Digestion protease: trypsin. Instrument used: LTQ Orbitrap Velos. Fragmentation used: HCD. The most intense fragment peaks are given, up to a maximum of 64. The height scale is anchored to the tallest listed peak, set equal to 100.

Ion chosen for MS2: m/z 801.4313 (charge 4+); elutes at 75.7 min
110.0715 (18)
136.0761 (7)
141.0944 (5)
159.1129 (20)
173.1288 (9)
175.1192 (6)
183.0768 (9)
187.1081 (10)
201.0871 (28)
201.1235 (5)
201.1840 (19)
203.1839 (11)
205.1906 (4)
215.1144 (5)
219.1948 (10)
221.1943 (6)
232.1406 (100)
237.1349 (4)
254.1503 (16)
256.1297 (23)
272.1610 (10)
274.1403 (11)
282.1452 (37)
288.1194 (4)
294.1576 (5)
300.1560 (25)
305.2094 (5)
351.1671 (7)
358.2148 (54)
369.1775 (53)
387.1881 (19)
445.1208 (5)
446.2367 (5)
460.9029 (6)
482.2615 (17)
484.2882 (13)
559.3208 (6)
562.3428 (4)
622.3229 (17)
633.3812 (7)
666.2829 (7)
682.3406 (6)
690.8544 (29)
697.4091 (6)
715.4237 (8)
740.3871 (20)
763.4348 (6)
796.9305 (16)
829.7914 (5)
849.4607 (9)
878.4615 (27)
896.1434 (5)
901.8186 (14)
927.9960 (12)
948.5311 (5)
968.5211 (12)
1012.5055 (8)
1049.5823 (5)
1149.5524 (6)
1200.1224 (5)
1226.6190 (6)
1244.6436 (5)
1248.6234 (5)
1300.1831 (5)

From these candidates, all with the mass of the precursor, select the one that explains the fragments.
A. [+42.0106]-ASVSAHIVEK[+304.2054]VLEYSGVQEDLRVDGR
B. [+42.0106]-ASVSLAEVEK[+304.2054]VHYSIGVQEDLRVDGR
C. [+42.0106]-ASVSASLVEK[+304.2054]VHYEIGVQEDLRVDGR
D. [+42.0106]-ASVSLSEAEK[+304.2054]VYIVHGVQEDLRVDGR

The peptide is [+42.0106]-ASVSLSEAEK[+304.2054]VYIVHGVQEDLRVDGR (D). Tally of matched b and y ions: 11 for A, 12 for B, 11 for C and 19 for D.

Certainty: 99%
Ion assignments: 175.1192 y1; 232.1406 y2; 446.2367 y4; 715.4237 y6; 358.2148 y6++; 622.3229 y11++; 690.8544 y12++; 460.9029 y12+++; 740.3871 y13++; 796.9305 y14++; 878.4615 y15++; 927.9960 y16++; 829.7914 y19+++; 901.8186 y21+++; 968.5211 y23+++; 201.0871 b2; 300.1560 b3; 387.1881 b4; 1244.6436 b20++; 215.1144 y2-NH3; 697.4091 y6-H2O; 1226.6190 y11-NH3; 682.3406 y12-NH3++; 1300.1831 y20-NH3++; 183.0768 b2-H2O; 282.1452 b3-H2O; 369.1775 b4-H2O; 482.2615 b5-H2O; 1049.5823 b17-H2O++; 272.1610 a3; 159.1129 SV-CO internal; 173.1288 SL-CO internal; 187.1081 SV internal; 201.1235 SL internal; 237.1349 VH internal; 256.1297 SVS-H2O internal; 274.1403 SVS internal; 288.1194 SEA internal; 294.1576 VHG internal; 484.2882 DLRV internal; 562.3428 EK[+304.2054] internal; 633.3812 AEK[+304.2054] internal; 110.0715 imm H; 136.0761 imm Y; 305.2094 tag ion